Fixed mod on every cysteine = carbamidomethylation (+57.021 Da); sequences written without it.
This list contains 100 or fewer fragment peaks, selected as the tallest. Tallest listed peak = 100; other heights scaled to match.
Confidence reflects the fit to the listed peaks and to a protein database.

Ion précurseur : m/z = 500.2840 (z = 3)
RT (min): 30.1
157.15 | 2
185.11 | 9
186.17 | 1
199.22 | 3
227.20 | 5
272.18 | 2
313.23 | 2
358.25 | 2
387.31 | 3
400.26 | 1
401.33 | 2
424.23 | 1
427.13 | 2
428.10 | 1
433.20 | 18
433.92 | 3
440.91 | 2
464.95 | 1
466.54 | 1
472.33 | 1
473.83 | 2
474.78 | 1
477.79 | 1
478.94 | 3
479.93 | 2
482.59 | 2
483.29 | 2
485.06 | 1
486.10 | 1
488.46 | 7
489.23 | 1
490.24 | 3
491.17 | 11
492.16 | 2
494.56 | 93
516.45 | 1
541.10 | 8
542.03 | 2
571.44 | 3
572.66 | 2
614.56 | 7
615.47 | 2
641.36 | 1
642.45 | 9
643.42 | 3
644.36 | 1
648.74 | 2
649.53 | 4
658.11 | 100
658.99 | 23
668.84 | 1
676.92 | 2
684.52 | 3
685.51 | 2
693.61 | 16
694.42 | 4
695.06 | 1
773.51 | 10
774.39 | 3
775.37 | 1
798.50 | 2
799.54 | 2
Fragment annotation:
440.91,y7++
490.24,y8++ +V
614.56,y10++ +FT
658.11,y11++ +S
693.61,y12++ +A
185.11,b2 +IA
684.52,y12-H2O++
541.10,y9++ or b10-H2O++
494.56,p-H2O+++
Match: IASFTVNHIDLLR
Est. probability: 0.99
Calculated monoisotopic mass: 1497.8304 Da; Matched intensity: 59%; Neutral mass: 1497.830 Da; Stretches of unproven order: F4-T5, N7-R13

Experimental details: The sample analysed here came from Eubacterium limosum. Sample conditions: strain: ATCC 8486; material: cells; medium: defined medium with 50 mM proline betaine; treatment: growth substrate proline betaine. Cleavage enzyme: trypsin. The peptides were measured on Orbitrap Fusion. Fragments were measured at unit resolution, so match them within 0.5 m/z.